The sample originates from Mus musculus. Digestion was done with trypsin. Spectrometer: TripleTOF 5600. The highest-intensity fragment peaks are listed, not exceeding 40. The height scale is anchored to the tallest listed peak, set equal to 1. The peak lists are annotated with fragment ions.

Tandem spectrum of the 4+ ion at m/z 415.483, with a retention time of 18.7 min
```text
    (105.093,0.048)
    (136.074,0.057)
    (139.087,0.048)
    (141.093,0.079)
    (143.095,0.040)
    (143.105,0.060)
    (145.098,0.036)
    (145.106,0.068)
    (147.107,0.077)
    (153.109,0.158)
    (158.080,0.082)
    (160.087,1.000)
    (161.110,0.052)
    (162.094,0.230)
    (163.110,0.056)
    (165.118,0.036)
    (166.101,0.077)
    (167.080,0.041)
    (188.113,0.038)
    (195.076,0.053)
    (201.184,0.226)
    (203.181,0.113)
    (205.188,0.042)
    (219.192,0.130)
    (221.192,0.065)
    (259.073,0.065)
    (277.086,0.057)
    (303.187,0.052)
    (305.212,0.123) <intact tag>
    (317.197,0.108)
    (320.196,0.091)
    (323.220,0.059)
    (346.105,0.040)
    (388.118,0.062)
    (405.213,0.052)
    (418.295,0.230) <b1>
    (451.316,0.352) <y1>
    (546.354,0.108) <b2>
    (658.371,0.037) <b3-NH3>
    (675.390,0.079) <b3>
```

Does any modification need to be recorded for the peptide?
Yes, the peptide carries an iTRAQ 8-plex tag on the N-terminus, oxidation on M4 and an iTRAQ 8-plex tag on K9.

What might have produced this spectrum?
[+304.2054]-LQEM[+15.9949]ESAVK[+304.2054]
How sure: near certain, 99%
Competing matches: none in contention

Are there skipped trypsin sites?
No missed cleavages.